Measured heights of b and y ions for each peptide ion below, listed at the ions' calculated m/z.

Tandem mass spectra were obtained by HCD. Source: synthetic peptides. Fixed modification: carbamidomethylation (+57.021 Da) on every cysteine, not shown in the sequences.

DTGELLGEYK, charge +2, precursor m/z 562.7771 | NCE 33
147.113  2700 = y1
217.082  4099 = b2
274.103  700 = b3
310.176  5000 = y2
361.708  200 = y6++
403.146  1700 = b4
439.219  700 = y3
496.240  7300 = y4
516.230  700 = b5
609.324  6499 = y5
629.314  200 = b6
722.408  5601 = y6
851.451  1801 = y7
908.472  10000 = y8

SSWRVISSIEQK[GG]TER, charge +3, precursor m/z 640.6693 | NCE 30
175.071  700 = b2
175.119  1700 = y1
304.162  900 = y2
308.664  400 = b5++
365.206  300 = b6++
388.206  700 = y5++
405.209  3799 = y3
408.722  300 = b7++
452.238  600 = b8++
452.728  800 = y6++
509.270  600 = y7++
517.252  600 = b4
552.786  300 = y8++
573.301  400 = b10++
596.302  600 = y9++
616.320  1300 = b5
647.347  4099 = y4
729.404  1899 = b6
758.399  1700 = b12++
775.406  5698 = y5
816.436  1600 = b7
873.468  1600 = y13++
903.468  7700 = b8
904.448  10000 = y6
1016.552  3601 = b9
1017.532  2400 = y7
1145.595  2300 = b10
1191.596  1100 = y9
1273.654  500 = b11

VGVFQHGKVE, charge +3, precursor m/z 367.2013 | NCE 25
148.060  1400 = y1
157.097  1500 = b2
247.129  1100 = y2
256.166  100 = b3
285.156  600 = y5++
349.185  600 = y6++
375.224  300 = y3
422.719  4299 = y7++
427.238  1899 = b8++
432.245  1400 = y4
472.253  1899 = y8++
500.764  10000 = y9++
569.304  3101 = y5
697.363  1000 = y6
844.431  1300 = y7
853.468  300 = b8

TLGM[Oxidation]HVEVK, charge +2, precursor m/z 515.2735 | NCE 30
147.113  3301 = y1
215.139  3501 = b2
246.181  4500 = y2
272.160  1100 = b3
306.179  300 = y5++
375.224  1200 = y3
379.697  100 = y6++
392.687  100 = b7++
408.208  4600 = y7++
419.196  200 = b4
464.750  3000 = y8++
474.292  1300 = y4
556.255  600 = b5
611.351  2200 = y5
655.323  800 = b6
758.387  800 = y6
784.366  2500 = b7
815.408  10000 = y7
883.434  1000 = b8
928.492  400 = y8

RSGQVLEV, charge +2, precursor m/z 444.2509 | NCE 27
118.086  2600 = y1
215.114  200 = b4++
244.140  200 = b2
247.129  1000 = y2
264.648  900 = b5++
321.190  1000 = b6++
360.213  300 = y3
385.711  300 = b7++
429.220  2500 = b4
528.289  10000 = b5
641.373  8701 = b6
770.416  6499 = b7